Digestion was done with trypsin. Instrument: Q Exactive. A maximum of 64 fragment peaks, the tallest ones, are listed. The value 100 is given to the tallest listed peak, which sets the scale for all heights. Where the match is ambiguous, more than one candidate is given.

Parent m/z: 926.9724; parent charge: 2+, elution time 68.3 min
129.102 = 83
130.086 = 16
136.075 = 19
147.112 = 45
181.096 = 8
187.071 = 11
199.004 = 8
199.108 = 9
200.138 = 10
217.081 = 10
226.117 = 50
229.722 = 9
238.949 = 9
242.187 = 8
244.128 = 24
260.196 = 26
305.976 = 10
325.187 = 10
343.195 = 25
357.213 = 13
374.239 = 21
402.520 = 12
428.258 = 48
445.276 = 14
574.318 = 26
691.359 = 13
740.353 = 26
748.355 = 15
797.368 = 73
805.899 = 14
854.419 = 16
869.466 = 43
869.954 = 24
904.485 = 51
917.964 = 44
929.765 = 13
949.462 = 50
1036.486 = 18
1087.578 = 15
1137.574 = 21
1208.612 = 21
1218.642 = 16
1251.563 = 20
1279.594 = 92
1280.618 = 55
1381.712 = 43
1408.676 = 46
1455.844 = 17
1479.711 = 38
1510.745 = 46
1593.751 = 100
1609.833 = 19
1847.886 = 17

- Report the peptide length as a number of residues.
  A total of 15 residues.

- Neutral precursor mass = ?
  Neutral mass: 1851.930 Da; formula: (m/z − 1.00728) × 2.

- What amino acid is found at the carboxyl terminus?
  K, that is, lysine.

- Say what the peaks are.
  - y(1)-H2O, 129.102
- y(1)-NH3, 130.086
- imm(Y), 136.075
- y(1), 147.112
- b(2)-H2O, 226.117
- y(2)-H2O, 242.187
- b(2), 244.128
- y(2), 260.196
- b(3)-H2O, 325.187
- b(3), 343.195
- y(3)-NH3, 357.213
- y(3), 374.239
- y(4), 445.276
- y(5), 574.318
- y(11)++, 691.359
- b(12)++, 740.353
- b(13)++, 797.368
- y(14)++, 869.466
- b(7), 904.485
- precursor-H2O++, 917.964
- y(8), 949.462
- y(10), 1218.642
- y(11), 1381.712
- b(11), 1408.676
- b(12), 1479.711
- y(12), 1510.745
- b(13), 1593.751
- y(13), 1609.833

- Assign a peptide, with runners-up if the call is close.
  DKVEYLRPYDEANLK 99%

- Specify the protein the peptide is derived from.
  proteasome endopeptidase complex (MEDL_21537, A0A8S3RG78), residues 218 to 232.

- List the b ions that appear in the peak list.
  b2, b3, b7, b11, b12 and b13.

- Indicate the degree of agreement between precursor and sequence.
  Error in ppm: -3.5 (calculated m/z 926.9756).